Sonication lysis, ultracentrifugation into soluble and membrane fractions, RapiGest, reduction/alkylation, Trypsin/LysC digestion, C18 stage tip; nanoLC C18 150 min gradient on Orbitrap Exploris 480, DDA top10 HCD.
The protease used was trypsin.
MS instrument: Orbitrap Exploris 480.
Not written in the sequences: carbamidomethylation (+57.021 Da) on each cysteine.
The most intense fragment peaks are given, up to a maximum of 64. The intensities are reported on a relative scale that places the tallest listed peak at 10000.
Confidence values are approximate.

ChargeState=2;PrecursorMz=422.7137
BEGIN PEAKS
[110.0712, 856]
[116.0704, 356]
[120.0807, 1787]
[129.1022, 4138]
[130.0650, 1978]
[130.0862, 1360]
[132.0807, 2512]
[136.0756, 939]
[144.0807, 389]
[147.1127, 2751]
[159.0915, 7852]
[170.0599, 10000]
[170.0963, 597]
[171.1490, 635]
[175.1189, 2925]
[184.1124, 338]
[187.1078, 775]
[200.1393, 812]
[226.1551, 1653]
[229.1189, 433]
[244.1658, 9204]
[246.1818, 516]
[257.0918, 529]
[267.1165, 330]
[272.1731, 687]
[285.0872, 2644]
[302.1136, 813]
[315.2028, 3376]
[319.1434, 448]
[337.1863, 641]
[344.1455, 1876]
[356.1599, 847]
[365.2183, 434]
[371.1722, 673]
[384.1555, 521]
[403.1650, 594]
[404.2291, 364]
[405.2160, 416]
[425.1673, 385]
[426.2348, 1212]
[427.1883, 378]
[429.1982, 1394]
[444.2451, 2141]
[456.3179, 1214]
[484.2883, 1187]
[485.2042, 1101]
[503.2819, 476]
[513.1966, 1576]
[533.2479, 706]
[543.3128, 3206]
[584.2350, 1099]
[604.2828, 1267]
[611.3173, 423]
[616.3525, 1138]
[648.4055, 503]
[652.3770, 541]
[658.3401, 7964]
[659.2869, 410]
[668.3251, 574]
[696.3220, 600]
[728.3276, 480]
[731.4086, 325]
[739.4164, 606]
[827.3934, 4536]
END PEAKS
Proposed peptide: WDVEAPK
How sure: 99%
Molecular formula: C39H57N9O12
Calculated monoisotopic mass: 843.4127 Da
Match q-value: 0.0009
Interpreted peaks:
BEGIN PEAKS
[110.0712, 856] "n/a"
[116.0704, 356] "n/a"
[120.0807, 1787] "n/a"
[129.1022, 4138] "y1-H2O"
[130.0650, 1978] "n/a"
[130.0862, 1360] "y1-NH3"
[132.0807, 2512] "n/a"
[136.0756, 939] "n/a"
[144.0807, 389] "n/a"
[147.1127, 2751] "y1"
[159.0915, 7852] "imm(W)"
[170.0599, 10000] "n/a"
[170.0963, 597] "n/a"
[171.1490, 635] "n/a"
[175.1189, 2925] "n/a"
[184.1124, 338] "n/a"
[187.1078, 775] "n/a"
[200.1393, 812] "n/a"
[226.1551, 1653] "y2-H2O"
[229.1189, 433] "n/a"
[244.1658, 9204] "y2"
[246.1818, 516] "n/a"
[257.0918, 529] "n/a"
[267.1165, 330] "n/a"
[272.1731, 687] "n/a"
[285.0872, 2644] "n/a"
[302.1136, 813] "b2"
[315.2028, 3376] "y3"
[319.1434, 448] "n/a"
[337.1863, 641] "n/a"
[344.1455, 1876] "int. DVE"
[356.1599, 847] "n/a"
[365.2183, 434] "n/a"
[371.1722, 673] "n/a"
[384.1555, 521] "n/a"
[403.1650, 594] "n/a"
[404.2291, 364] "n/a"
[405.2160, 416] "n/a"
[425.1673, 385] "n/a"
[426.2348, 1212] "y4-H2O"
[427.1883, 378] "n/a"
[429.1982, 1394] "n/a"
[444.2451, 2141] "y4"
[456.3179, 1214] "n/a"
[484.2883, 1187] "n/a"
[485.2042, 1101] "n/a"
[503.2819, 476] "n/a"
[513.1966, 1576] "n/a"
[533.2479, 706] "n/a"
[543.3128, 3206] "y5"
[584.2350, 1099] "n/a"
[604.2828, 1267] "n/a"
[611.3173, 423] "n/a"
[616.3525, 1138] "n/a"
[648.4055, 503] "n/a"
[652.3770, 541] "n/a"
[658.3401, 7964] "y6"
[659.2869, 410] "n/a"
[668.3251, 574] "n/a"
[696.3220, 600] "n/a"
[728.3276, 480] "n/a"
[731.4086, 325] "n/a"
[739.4164, 606] "n/a"
[827.3934, 4536] "n/a"
END PEAKS